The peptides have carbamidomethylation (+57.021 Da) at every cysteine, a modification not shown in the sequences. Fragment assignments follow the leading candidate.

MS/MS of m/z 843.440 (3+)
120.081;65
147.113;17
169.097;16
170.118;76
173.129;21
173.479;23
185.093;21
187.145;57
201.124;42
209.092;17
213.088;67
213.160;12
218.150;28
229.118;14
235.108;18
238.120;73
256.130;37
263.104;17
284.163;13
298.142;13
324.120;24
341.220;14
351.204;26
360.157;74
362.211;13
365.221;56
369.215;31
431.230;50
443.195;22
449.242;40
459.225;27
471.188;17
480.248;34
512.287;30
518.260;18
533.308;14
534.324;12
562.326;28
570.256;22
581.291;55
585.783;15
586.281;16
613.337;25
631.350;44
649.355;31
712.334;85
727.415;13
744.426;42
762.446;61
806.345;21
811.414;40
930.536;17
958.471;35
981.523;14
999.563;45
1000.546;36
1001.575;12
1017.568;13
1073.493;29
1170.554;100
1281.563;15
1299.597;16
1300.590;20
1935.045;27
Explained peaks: 147.11 is y(1) +K; 218.15 is y(2) +A; 365.22 is y(3) +F; 480.25 is y(4) +D; 581.29 is y(5) +T; 712.33 is y(6) +M; 811.41 is y(7) +V; 958.47 is y(8) +F; 1073.49 is y(9) +D; 1170.55 is y(10) +P; 585.78 is y(10)++; 1299.60 is y(11) +E; 201.12 is b(2) +IS; 562.33 is b(4) +FK[hydroxyisobutyryl]; 649.36 is b(5) +S; 762.45 is b(6) +L; 930.54 is b(8) +PA; 1017.57 is b(9) +S; 631.35 is b(5)-H2O; 744.43 is b(6)-H2O; 999.56 is b(9)-H2O; 1000.55 is b(9)-NH3; 173.13 is a(2); 169.10 is int PA; 185.09 is int PD-CO; 213.09 is int PD; 213.16 is int LV; 229.12 is int VE; 235.11 is int SF; 238.12 is int PAS-H2O; 256.13 is int PAS; 263.10 is int DF; 360.16 is int PDF; 362.21 is int FK[hydroxyisobutyryl]; 369.22 is int SLPA; 431.23 is int SFK[hydroxyisobutyryl]-H2O; 449.24 is int SFK[hydroxyisobutyryl]; 459.23 is int PDFV; 120.08 is imm F; 586.28 is y(10)++ iso1; 1300.59 is y(11) iso1
Call: ISFK[hydroxyisobutyryl]SLPASLVEPDFVMTDFAK
Certainty: 90%
Chemical formula: C118H182N24O35S; Monoisotopic mass: 2527.2920 Da; Matched intensity: 74%; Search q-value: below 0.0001; From protein: Ubiquitin-like modifier-activating enzyme 1 (Uba1, Q02053); Protein positions: 301-322; Order not fixed by the main ion series: I1-S2, F3-K4, P7-A8, L10-V11

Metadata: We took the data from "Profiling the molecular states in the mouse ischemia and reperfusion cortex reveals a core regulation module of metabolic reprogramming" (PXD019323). Source organism: Mus musculus. Proteolysis was carried out with trypsin. Spectra were recorded on Q Exactive Plus using HCD fragmentation.